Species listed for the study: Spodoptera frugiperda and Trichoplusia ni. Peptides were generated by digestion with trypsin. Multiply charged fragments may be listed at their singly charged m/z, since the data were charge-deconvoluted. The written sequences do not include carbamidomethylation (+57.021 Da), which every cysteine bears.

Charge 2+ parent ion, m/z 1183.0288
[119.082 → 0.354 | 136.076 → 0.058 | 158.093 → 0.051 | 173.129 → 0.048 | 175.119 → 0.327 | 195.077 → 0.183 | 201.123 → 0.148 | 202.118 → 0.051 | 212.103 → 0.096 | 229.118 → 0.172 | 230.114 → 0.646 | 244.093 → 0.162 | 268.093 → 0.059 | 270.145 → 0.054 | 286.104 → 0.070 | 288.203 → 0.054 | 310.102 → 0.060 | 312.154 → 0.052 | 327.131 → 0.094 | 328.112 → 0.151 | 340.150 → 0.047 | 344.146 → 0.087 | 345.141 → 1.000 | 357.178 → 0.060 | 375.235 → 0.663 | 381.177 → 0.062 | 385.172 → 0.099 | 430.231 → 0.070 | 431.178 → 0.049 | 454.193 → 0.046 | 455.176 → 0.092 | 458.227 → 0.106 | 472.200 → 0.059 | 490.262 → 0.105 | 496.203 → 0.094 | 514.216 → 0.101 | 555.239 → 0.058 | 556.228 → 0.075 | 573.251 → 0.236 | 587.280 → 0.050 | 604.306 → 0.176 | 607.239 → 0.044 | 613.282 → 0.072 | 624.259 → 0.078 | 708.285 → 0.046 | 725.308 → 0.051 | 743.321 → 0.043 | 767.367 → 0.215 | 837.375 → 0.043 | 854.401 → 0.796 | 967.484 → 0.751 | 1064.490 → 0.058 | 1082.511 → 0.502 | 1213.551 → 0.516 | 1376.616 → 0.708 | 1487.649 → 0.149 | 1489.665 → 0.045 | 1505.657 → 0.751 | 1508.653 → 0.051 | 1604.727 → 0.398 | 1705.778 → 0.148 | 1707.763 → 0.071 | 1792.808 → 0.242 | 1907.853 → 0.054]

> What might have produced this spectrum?
TQDLDSTVEYMDISYNDSIR
ID confidence: 99%

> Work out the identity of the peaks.
y1	175.12
y2	288.20
y3	375.24
y4	490.26
y5	604.31
y6	767.37
y7	854.40
y8	967.48
y9	1082.51
y10	1213.55
y11	1376.62
y12	1505.66
y13	1604.73
y14	1705.78
y15	1792.81
b2	230.11
b3	345.14
b4	458.23
b5	573.25
y1-NH3	158.09
y5-NH3	587.28
y7-NH3	837.38
y12-H2O	1487.65
b2-H2O	212.10
b3-H2O	327.13
b3-NH3	328.11
b5-H2O	555.24
b5-NH3	556.23
b7-H2O	743.32
a2	202.12
a4	430.23
int TV-CO	173.13
int TV	201.12
int DL	229.12
int QD	244.09
int DLD	344.15
int QDL	357.18
int DLDS	431.18
int QDLD	472.20
Y immonium	136.08